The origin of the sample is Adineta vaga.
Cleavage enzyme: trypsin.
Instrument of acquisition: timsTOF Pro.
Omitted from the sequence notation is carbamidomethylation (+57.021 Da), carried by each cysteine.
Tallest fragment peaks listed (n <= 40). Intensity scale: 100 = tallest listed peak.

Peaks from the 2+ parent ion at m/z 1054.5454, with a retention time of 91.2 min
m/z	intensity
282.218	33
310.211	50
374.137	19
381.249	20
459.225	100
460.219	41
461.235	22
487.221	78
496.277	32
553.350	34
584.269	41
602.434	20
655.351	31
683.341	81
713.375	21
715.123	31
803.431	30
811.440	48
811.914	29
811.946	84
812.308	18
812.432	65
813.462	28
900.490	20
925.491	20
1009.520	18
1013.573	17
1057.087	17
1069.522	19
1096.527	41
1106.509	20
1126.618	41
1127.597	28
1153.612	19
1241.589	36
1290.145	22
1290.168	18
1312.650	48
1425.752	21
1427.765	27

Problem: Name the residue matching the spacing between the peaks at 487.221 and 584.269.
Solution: The residue matching the gap of 97.048 is proline (P), residue mass 97.053.

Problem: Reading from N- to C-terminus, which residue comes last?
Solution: Lysine, K.

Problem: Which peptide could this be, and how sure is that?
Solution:
  (pyro)-QFDIPVIADGGISCVGHIVK, 99%

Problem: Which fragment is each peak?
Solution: 459.225 is a(4)+; 811.946 is y(16)++ M+1; 683.341 is b(6)+; 487.221 is b(4)+; 812.432 is y(7)+; 310.211 is IPV internal; 1312.650 is y(13)+; 811.440 is y(16)++; 460.219 is ISCV internal; 584.269 is b(5)+; 1126.618 is y(11)+; 1096.527 is b(11)+; 553.350 is y(5)+; 496.277 is PVIAD internal; 1425.752 is y(14)+; 713.375 is y(14)++; 925.491 is y(18)++; 381.249 is PVIA internal; 374.137 is b(3)+

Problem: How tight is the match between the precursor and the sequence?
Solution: Taking 1054.5459 as the calculated m/z, the error equals -0.5 ppm.

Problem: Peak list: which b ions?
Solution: b3, b4, b5, b6 and b11.